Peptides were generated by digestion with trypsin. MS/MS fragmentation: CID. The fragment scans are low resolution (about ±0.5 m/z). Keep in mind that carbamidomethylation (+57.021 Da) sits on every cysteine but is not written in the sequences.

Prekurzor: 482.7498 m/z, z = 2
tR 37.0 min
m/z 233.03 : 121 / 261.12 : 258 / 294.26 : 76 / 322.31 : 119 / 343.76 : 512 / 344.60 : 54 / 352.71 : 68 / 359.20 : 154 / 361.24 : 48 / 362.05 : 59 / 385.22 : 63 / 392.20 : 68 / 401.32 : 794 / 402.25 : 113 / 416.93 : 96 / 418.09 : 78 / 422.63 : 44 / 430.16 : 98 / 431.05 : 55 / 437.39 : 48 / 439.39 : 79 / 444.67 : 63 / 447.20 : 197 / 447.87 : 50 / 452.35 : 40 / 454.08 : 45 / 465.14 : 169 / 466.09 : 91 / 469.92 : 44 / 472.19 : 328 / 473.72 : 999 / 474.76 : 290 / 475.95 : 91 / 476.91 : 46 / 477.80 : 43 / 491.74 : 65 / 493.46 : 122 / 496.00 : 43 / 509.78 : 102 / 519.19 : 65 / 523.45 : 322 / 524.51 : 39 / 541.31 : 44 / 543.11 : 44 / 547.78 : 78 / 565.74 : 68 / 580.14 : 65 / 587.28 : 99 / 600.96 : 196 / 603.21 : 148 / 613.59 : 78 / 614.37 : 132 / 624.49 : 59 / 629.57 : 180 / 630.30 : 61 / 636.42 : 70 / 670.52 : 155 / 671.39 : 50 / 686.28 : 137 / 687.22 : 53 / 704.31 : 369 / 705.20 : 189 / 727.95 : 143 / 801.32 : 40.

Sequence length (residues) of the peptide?
Residues: 8.

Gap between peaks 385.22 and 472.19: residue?
Difference 86.97, in line with serine (S) (residue mass 87.03).

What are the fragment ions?
y3 385.22 | y4 472.19 | y5 603.21 | y6 704.31 | y7 801.32 | y7++ 401.32 | b2 261.12 | b3 362.05 | b5 580.14 | y6-H2O 686.28 | y6-H2O++ 343.76 | a2 233.03 | a4 465.14 | precursor-H2O++ 473.72 | y6 iso1 705.20

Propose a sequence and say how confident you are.
YPTMSPLR
Match confidence: 95%

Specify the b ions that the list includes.
b2, b3 and b5.

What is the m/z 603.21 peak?
The signal at m/z 603.21 corresponds to y5, namely the last 5 residues (MSPLR), charge 1+.

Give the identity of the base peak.
The ion observed at m/z 473.72 is precursor-H2O++. It represents the whole peptide after loss of water.